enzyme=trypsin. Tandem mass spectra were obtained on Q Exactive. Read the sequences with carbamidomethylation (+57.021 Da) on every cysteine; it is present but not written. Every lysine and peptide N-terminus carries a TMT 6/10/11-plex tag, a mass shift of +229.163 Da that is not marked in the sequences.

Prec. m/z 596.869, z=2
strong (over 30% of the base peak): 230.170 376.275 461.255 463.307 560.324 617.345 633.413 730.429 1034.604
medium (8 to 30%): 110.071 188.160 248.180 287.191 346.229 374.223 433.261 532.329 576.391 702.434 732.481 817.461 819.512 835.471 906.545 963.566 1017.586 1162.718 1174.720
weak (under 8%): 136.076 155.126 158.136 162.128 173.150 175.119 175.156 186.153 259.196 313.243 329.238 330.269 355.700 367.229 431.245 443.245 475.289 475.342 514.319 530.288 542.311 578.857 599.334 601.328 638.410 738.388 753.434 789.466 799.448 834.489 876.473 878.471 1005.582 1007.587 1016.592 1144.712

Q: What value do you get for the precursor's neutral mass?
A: 1191.723 Da. Working: subtract the proton mass 1.00728 from the m/z, then multiply by 2.

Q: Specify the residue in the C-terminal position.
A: Lysine, symbol K.

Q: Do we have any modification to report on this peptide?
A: No modification to report.

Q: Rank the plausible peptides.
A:
#1 GSSVGISK	very strong

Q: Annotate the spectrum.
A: cleaved tag = 230.170; a1 = 259.196; b1 = 287.191; a2 = 346.229; b2 = 374.223; y1 = 376.275; a3 = 433.261; b3-H2O = 443.245; b3 = 461.255; y2 = 463.307; a4 = 532.329; b4-H2O = 542.311; b4 = 560.324; y3 = 576.391; b5-H2O = 599.334; b5 = 617.345; y4 = 633.413; a6 = 702.434; b6 = 730.429; y5 = 732.481; a7 = 789.466; b7-H2O = 799.448; b7 = 817.461; y6 = 819.512; y7 = 906.545